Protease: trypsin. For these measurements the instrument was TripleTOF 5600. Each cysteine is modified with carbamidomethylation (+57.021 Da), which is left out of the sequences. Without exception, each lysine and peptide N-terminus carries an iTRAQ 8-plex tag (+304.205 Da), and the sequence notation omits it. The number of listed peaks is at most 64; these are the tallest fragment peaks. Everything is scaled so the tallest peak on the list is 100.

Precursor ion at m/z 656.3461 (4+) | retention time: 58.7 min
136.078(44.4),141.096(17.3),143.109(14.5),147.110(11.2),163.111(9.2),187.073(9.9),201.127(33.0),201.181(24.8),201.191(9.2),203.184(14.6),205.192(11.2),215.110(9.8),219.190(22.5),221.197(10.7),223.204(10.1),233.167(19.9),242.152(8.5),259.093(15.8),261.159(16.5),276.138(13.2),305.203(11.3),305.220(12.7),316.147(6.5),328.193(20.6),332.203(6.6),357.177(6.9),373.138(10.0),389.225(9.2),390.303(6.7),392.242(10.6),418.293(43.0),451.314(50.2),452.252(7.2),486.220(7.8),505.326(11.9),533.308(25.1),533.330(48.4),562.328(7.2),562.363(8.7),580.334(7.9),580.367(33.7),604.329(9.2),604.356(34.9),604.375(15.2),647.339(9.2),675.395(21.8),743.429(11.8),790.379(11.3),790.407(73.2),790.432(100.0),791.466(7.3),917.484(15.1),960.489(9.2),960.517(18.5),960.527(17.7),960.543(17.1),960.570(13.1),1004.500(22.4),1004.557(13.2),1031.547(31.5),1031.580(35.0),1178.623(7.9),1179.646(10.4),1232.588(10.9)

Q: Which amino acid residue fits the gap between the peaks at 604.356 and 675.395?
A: The match is alanine (A): gap 71.039, residue mass 71.037.

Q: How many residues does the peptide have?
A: The peptide has 19 residues.

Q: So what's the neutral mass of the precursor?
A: Using (m/z − 1.00728) × 4, the mass is 2621.355 Da.

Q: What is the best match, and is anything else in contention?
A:
1) IDAADLGAFLVDISSSYEK: 99%

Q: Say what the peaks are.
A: imm Y 136.078; internal-FL 261.159; internal-DIS 316.147; internal-ADLG 357.177; a(1) 390.303; b(1) 418.293; y(1) 451.314; a(2) 505.326; b(2) 533.330; y(2) 580.367; b(3) 604.356; b(4) 675.395; y(3) 743.429; b(5) 790.432; y(5) 917.484; b(7) 960.527; b(8) 1031.580; b(9) 1178.623

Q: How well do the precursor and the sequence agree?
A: The deviation from the calculated m/z of 656.3585 is -18.9 ppm.

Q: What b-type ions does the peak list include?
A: b1, b2, b3, b4, b5, b7, b8 and b9.

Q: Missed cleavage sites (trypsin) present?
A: No missed cleavages.

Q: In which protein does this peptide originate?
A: Transmembrane protein (Ahy_A03g010258, A0A445DLS6), residues 157 to 175.